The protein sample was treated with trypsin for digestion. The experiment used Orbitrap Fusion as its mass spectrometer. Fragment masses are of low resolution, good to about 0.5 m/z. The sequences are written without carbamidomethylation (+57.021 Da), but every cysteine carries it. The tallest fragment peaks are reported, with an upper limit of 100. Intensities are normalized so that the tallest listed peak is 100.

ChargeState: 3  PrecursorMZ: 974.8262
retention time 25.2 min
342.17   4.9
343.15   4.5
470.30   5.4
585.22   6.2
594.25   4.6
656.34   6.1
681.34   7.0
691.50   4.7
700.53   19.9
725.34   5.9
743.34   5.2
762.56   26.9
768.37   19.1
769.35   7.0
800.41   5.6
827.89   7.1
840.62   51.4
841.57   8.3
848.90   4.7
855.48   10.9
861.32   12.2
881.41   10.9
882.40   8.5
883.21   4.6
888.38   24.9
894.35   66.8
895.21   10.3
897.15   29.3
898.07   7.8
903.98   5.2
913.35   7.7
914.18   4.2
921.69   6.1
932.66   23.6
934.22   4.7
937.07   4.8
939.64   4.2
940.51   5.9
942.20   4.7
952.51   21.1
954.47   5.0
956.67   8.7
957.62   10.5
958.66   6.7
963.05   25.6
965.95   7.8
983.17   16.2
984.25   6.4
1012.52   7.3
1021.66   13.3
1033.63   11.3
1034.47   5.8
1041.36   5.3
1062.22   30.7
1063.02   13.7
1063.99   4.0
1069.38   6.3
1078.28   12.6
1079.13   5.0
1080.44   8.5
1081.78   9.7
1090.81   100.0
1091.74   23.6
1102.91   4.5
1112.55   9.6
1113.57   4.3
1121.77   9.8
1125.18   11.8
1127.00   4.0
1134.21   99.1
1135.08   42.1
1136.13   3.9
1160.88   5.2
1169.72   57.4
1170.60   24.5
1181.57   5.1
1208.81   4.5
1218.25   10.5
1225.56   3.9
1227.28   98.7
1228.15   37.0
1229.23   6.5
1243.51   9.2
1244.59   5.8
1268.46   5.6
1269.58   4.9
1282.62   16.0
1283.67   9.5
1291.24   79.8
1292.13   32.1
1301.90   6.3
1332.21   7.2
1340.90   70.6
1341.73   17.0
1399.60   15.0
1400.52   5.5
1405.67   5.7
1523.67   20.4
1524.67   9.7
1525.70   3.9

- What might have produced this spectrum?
  - IEVQDASGGTTALRPSASTQALSSSVSSSK | 0.99

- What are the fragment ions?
  342.17 -> b3 | 470.30 -> b4 | 585.22 -> b5 | 594.25 -> y6 | 656.34 -> b6 | 681.34 -> y7 | 700.53 -> b14²⁺ | 725.34 -> b7-H2O | 743.34 -> b7 | 762.56 -> y16²⁺ | 768.37 -> y8 | 769.35 -> y8 M+1 | 800.41 -> b8 | 827.89 -> b17²⁺ | 840.62 -> y17²⁺ | 861.32 -> y27³⁺ | 881.41 -> y9 | 894.35 -> y28³⁺ | 897.15 -> y18²⁺ | 932.66 -> y19²⁺ | 940.51 -> b10-H2O | 952.51 -> y10 | 983.17 -> y20²⁺ | 1021.66 -> b21²⁺ | 1033.63 -> y21²⁺ | 1062.22 -> y22²⁺ | 1078.28 -> b22²⁺ | 1080.44 -> y11 | 1081.78 -> y23-H2O²⁺ | 1090.81 -> y23²⁺ | 1112.55 -> b12-H2O or b23-H2O²⁺ | 1121.77 -> b23²⁺ | 1125.18 -> y24-H2O²⁺ | 1134.21 -> y24²⁺ | 1169.72 -> y25²⁺ | 1181.57 -> y12 | 1208.81 -> b25²⁺ | 1218.25 -> y26-H2O²⁺ | 1225.56 -> b13-H2O | 1227.28 -> y26²⁺ | 1243.51 -> b13 | 1244.59 -> b13 M+1 | 1291.24 -> y27²⁺ | 1301.90 -> b27²⁺ | 1340.90 -> y28²⁺ | 1399.60 -> b14 | 1400.52 -> b14 M+1 | 1523.67 -> y16 | 1524.67 -> y16 M+1

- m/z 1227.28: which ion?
  The identity of the m/z 1227.28 peak is y26²⁺: the last 26 residues (DASGGTTALRPSASTQALSSSVSSSK), charge 2+.

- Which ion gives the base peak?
  mz=1090.81; ion=y23²⁺; description=the last 23 residues (GGTTALRPSASTQALSSSVSSSK), charge 2+

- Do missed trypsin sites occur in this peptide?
  It has none.

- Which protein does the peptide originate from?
  DNA damage-binding protein 1 (DDB1, A0A9L0SEP4), residues 886 to 915.